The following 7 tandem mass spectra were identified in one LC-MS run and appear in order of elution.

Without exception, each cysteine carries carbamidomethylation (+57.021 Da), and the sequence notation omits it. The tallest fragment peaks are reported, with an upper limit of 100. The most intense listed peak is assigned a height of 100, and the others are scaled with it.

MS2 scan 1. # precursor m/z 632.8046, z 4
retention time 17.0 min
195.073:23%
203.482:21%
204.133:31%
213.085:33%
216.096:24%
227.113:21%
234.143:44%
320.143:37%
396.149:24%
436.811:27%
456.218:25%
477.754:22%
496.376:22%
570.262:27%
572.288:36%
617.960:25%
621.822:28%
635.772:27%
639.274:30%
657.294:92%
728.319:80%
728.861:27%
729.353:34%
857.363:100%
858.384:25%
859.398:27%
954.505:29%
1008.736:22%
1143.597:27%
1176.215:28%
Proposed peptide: SRPDNSAETNSQVTSHQEGSGLVK (prob. 0.90)
Marked peaks:
| m/z | ion |
|---|---|
| 213.09 | int PD |
| 216.10 | int TN |
| 227.11 | b2-NH3 |
| 320.14 | b6-H2O²⁺ |
| 456.22 | b4 |
| 477.75 | y9²⁺ |
| 570.26 | b5 |
| 635.77 | b12-NH3²⁺ |
| 639.27 | b6-H2O |
| 657.29 | b6 |
| 728.32 | b7 |
| 728.86 | y14²⁺ |
| 857.36 | b8 |
| 954.51 | y9 |

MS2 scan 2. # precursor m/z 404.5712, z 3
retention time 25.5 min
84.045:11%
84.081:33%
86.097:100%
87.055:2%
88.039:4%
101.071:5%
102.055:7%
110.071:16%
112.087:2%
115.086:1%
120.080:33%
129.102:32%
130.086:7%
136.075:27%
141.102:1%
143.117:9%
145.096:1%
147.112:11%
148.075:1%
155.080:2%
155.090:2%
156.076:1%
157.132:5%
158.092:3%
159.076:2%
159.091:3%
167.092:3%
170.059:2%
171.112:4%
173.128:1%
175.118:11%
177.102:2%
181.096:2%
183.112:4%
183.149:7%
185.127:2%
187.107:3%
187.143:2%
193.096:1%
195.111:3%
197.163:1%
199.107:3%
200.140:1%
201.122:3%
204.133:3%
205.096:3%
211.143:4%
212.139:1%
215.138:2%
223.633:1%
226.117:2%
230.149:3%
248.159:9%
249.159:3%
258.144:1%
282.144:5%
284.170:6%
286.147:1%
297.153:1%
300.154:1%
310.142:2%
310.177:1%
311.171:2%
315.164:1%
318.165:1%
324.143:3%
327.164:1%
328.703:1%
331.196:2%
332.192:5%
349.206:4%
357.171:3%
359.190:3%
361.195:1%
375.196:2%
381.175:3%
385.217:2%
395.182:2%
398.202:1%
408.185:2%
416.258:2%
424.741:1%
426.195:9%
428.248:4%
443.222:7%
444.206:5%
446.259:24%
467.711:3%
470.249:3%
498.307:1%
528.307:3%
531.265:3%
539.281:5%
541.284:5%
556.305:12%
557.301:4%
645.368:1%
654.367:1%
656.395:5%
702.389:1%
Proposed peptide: KADQLPLPTTK (prob. 0.99)
Marked peaks:
| m/z | ion |
|---|---|
| 84.05 | imm Q-NH3 |
| 84.08 | imm K-NH3 |
| 86.10 | imm L/I |
| 88.04 | imm D |
| 101.07 | imm Q |
| 129.10 | y1-H2O |
| 130.09 | y1-NH3 |
| 147.11 | y1 |
| 183.11 | b2-NH3 |
| 200.14 | b2 |
| 223.63 | y4²⁺ |
| 230.15 | y2-H2O |
| 248.16 | y2 |
| 282.14 | int PTT-H2O |
| 297.15 | b3-H2O |
| 300.15 | int PTT |
| 315.16 | b3 |
| 328.70 | y6²⁺ |
| 331.20 | y3-H2O |
| 349.21 | y3 |
| 426.20 | b4-NH3 |
| 428.25 | y4-H2O |
| 443.22 | b4 |
| 446.26 | y4 |
| 539.28 | b5-NH3 |
| 556.31 | b5 |
| 656.40 | y6 |
Another precursor seems to contribute: DKEAIIAWHK/3 at m/z 404.22, with y2 284.17, b4 444.21, y3 470.25, y4 541.28, y5 654.37

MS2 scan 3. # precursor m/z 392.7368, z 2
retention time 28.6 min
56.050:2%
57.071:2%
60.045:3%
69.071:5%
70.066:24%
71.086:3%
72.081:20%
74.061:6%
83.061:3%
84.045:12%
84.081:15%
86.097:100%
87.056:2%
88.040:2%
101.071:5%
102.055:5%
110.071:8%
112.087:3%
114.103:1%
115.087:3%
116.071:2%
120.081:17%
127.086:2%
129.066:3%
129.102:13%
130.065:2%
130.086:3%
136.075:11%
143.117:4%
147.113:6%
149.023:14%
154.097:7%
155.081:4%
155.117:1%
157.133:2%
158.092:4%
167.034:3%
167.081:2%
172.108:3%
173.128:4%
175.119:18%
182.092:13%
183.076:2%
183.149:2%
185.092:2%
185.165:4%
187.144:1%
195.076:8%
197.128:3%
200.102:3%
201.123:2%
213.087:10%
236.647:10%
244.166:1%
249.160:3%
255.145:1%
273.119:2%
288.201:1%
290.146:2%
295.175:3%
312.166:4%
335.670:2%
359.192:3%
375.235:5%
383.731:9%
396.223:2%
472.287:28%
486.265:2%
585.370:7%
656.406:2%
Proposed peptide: QALPSLR (prob. 0.99)
Marked peaks:
| m/z | ion |
|---|---|
| 60.05 | imm S |
| 70.07 | imm P |
| 84.05 | imm Q-NH3 |
| 86.10 | imm L/I |
| 101.07 | a1 |
| 112.09 | imm R-NH3 |
| 158.09 | y1-NH3 |
| 167.08 | int PS-H2O |
| 172.11 | a2 |
| 173.13 | int SL-CO |
| 175.12 | y1 |
| 182.09 | b2-H2O |
| 183.08 | b2-NH3 |
| 185.09 | int PS |
| 200.10 | b2 |
| 201.12 | int SL |
| 236.65 | y4²⁺ |
| 288.20 | y2 |
| 295.18 | b3-H2O |
| 375.24 | y3 |
| 383.73 | precursor-H2O²⁺ |
| 472.29 | y4 |
| 585.37 | y5 |
| 656.41 | y6 |

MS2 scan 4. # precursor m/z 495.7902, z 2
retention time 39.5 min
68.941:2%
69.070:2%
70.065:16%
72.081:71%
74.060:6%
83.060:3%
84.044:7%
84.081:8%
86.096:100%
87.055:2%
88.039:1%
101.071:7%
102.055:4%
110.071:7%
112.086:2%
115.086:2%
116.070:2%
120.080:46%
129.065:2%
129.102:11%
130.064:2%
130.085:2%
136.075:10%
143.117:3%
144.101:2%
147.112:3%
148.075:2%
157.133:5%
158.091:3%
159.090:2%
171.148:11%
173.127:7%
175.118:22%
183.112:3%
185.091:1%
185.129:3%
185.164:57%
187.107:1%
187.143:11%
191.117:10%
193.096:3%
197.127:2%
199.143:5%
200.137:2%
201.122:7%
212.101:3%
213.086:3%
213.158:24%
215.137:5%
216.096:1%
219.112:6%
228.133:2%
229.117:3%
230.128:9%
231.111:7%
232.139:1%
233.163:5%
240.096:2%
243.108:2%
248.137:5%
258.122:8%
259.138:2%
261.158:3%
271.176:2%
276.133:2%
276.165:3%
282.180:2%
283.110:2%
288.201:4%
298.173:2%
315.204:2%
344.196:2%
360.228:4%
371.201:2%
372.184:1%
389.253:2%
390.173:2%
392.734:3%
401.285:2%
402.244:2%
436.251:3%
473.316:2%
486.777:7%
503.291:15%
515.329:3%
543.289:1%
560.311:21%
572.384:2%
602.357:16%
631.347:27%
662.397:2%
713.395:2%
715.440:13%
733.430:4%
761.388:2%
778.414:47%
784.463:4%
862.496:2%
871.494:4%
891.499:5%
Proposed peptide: VLFAGNITR (prob. 0.99)
Marked peaks:
| m/z | ion |
|---|---|
| 72.08 | imm V |
| 74.06 | imm T |
| 86.10 | imm L/I |
| 87.06 | imm N |
| 101.07 | int AG-CO |
| 112.09 | imm R-NH3 |
| 120.08 | imm F |
| 129.07 | int AG |
| 158.09 | y1-NH3 |
| 175.12 | y1 |
| 185.16 | a2 |
| 187.14 | int IT-CO |
| 191.12 | int FA-CO |
| 197.13 | int IT-H2O |
| 200.14 | int NI-CO |
| 213.16 | b2 |
| 215.14 | int IT |
| 219.11 | int FA |
| 228.13 | int NI |
| 233.16 | int LF-CO |
| 243.11 | int AGN |
| 259.14 | y2-NH3 |
| 261.16 | int LF |
| 276.13 | int FAG |
| 276.17 | y2 |
| 360.23 | b3 |
| 390.17 | int FAGN |
| 486.78 | precursor-H2O²⁺ |
| 503.29 | y4 |
| 543.29 | y5-NH3 |
| 560.31 | y5 |
| 631.35 | y6 |
| 761.39 | y7-NH3 |
| 778.41 | y7 |
| 891.50 | y8 |
Another precursor seems to contribute: QEAFNIIR/2 at m/z 495.77, with y2 288.20, y3 401.29, y4 515.33, y5 662.40, y6 733.43

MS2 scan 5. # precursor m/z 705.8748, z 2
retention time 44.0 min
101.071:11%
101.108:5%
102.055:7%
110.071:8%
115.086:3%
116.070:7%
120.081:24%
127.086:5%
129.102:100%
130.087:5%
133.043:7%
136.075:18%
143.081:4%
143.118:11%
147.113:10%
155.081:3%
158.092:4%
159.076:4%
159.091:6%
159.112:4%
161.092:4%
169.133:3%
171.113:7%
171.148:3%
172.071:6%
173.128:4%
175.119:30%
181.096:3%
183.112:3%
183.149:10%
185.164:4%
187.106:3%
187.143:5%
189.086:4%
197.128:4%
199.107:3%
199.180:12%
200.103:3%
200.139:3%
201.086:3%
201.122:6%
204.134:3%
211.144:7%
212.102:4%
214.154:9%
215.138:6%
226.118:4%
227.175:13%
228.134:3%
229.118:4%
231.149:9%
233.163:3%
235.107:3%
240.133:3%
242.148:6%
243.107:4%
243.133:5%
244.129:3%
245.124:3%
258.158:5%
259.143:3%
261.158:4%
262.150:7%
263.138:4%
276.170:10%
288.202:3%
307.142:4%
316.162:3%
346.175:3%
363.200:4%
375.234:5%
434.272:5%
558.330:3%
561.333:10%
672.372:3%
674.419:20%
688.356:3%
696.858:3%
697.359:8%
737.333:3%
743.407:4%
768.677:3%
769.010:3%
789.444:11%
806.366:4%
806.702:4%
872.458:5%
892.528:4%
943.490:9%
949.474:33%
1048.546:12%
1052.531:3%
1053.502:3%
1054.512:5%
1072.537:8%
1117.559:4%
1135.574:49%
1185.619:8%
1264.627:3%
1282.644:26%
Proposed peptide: KFSVCDISVISR (prob. 0.99)
Marked peaks:
| m/z | ion |
|---|---|
| 101.11 | a1 |
| 120.08 | imm F |
| 133.04 | imm C(cam) |
| 158.09 | y1-NH3 |
| 175.12 | y1 |
| 245.12 | y2-NH3 |
| 258.16 | b2-H2O |
| 259.14 | b2-NH3 |
| 262.15 | y2 |
| 276.17 | b2 |
| 346.18 | b3-NH3 |
| 363.20 | b3 |
| 375.23 | y3 |
| 561.33 | y5 |
| 674.42 | y6 |
| 697.36 | precursor-NH3²⁺ |
| 737.33 | b6 |
| 789.44 | y7 |
| 949.47 | y8 |
| 1048.55 | y9 |
| 1117.56 | y10-H2O |
| 1135.57 | y10 |
| 1264.63 | y11-H2O |
| 1282.64 | y11 |
Another precursor seems to contribute: ILLEAEANAQAIR/2 at m/z 706.40, with b2 227.18, y2 288.20, y6 672.37, y8 872.46, y9 943.49, y10 1072.54, y11 1185.62

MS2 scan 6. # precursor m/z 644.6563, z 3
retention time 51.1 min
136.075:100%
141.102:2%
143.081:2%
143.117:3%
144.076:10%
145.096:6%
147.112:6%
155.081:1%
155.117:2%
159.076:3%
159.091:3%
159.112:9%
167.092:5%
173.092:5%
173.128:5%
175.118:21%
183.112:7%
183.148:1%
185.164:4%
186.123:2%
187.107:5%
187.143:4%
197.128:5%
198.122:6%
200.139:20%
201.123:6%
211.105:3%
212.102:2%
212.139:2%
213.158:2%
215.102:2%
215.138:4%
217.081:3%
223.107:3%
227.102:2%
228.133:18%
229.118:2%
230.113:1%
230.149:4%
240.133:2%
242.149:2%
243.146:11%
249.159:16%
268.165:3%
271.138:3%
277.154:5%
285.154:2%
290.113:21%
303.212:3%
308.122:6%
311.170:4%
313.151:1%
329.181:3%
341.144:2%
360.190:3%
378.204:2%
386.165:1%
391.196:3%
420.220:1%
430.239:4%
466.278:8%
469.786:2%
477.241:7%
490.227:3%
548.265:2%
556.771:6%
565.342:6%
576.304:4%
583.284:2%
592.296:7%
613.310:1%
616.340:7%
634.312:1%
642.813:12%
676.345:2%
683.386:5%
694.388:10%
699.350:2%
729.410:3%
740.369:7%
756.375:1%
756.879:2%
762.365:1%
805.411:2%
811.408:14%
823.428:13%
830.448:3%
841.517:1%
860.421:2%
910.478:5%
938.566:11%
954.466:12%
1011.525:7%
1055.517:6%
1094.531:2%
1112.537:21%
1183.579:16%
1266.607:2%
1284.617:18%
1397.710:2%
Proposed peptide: GSYLNITAGTMEEVYKR (prob. 0.99)
Marked peaks:
| m/z | ion |
|---|---|
| 136.08 | imm Y |
| 145.10 | int TA-CO |
| 155.08 | int TA-H2O |
| 159.08 | int GT |
| 173.09 | int TA |
| 175.12 | y1 |
| 187.14 | int IT-CO |
| 197.13 | int IT-H2O |
| 200.14 | int LN-CO |
| 201.12 | int EV-CO |
| 211.11 | int EV-H2O |
| 212.10 | int TAG-H2O |
| 215.14 | int IT |
| 228.13 | int LN |
| 229.12 | int EV |
| 230.11 | int TAG |
| 249.16 | int YL-CO |
| 277.15 | int YL |
| 290.11 | b3-H2O |
| 303.21 | y2 |
| 308.12 | b3 |
| 311.17 | int NIT-H2O |
| 329.18 | int NIT |
| 391.20 | int YLN |
| 466.28 | y3 |
| 548.27 | y9-NH3²⁺ |
| 556.77 | y9²⁺ |
| 565.34 | y4 |
| 583.28 | y10-H2O²⁺ |
| 592.30 | y10²⁺ |
| 642.81 | y11²⁺ |
| 694.39 | y5 |
| 699.35 | y12²⁺ |
| 756.38 | y13²⁺ |
| 756.88 | y13²⁺+i |
| 805.41 | y6-H2O |
| 823.43 | y6 |
| 860.42 | b9-NH3 |
| 954.47 | y7 |
| 1055.52 | y8 |
| 1094.53 | y9-H2O |
| 1112.54 | y9 |
| 1183.58 | y10 |
| 1266.61 | y11-H2O |
| 1284.62 | y11 |
| 1397.71 | y12 |

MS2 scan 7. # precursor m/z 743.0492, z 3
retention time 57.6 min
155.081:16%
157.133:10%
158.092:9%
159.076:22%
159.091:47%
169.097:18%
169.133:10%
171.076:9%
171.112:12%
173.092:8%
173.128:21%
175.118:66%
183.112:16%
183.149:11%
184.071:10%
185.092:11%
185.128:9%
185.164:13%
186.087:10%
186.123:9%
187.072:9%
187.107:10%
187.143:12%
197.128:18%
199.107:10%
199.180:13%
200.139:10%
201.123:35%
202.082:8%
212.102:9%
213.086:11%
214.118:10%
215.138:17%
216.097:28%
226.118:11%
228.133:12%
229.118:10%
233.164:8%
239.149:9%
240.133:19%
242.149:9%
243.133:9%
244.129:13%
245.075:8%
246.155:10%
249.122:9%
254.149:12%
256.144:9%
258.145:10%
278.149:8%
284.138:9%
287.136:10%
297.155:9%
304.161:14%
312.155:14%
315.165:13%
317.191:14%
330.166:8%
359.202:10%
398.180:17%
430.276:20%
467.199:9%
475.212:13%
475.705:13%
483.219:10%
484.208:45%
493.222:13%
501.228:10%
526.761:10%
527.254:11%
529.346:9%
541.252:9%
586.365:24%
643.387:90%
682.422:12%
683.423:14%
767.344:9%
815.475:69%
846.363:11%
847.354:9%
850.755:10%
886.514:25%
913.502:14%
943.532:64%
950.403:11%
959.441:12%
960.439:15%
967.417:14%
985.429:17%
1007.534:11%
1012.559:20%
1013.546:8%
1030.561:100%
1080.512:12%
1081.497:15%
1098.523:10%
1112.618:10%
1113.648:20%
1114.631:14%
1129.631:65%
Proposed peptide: QKEDPWNSIVSGAATGGVLAAR (prob. 0.90)
Marked peaks:
| m/z | ion |
|---|---|
| 155.08 | int AT-H2O |
| 157.13 | int LA-CO |
| 158.09 | y1-NH3 |
| 159.08 | int TG |
| 159.09 | imm W |
| 169.10 | int VS-H2O |
| 173.09 | int AT |
| 173.13 | int SI-CO |
| 175.12 | y1 |
| 183.11 | int SI-H2O |
| 184.07 | int NS-H2O |
| 185.09 | b3-NH3²⁺ |
| 185.13 | int LA |
| 187.11 | int VS |
| 201.12 | int SI |
| 202.08 | int NS |
| 213.09 | int DP |
| 214.12 | int GGV |
| 216.10 | int SGA |
| 226.12 | int VSG-H2O |
| 239.15 | b2-H2O |
| 240.13 | b2-NH3 |
| 244.13 | int VSG |
| 245.08 | int ED |
| 246.16 | y2 |
| 256.14 | int PW-CO |
| 258.15 | int KE |
| 284.14 | int PW |
| 287.14 | int SGAA |
| 297.16 | int NSI-H2O |
| 315.17 | int NSI |
| 317.19 | y3 |
| 398.18 | int PWN |
| 430.28 | y4 |
| 483.22 | b4-H2O |
| 484.21 | b4-NH3 |
| 493.22 | b8²⁺ |
| 501.23 | b4 |
| 529.35 | y5 |
| 541.25 | b9-NH3²⁺ |
| 586.37 | y6 |
| 643.39 | y7 |
| 767.34 | b6-NH3 |
| 815.48 | y9 |
| 886.51 | y10 |
| 943.53 | y11 |
| 967.42 | b8-H2O |
| 985.43 | b8 |
| 1012.56 | y12-H2O |
| 1013.55 | y12-NH3 |
| 1030.56 | y12 |
| 1080.51 | b9-H2O |
| 1081.50 | b9-NH3 |
| 1098.52 | b9 |
| 1129.63 | y13 |

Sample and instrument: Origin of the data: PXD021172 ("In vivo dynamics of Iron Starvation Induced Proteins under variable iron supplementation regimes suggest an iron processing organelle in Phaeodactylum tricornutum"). The sample was taken from Phaeodactylum tricornutum. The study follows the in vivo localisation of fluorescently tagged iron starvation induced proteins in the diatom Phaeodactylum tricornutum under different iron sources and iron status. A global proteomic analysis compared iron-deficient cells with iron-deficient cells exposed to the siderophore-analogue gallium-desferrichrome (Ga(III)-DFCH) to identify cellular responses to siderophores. Sample details: material: cells. Proteins were subjected to digestion with trypsin. Acquisition was done on Q Exactive Plus.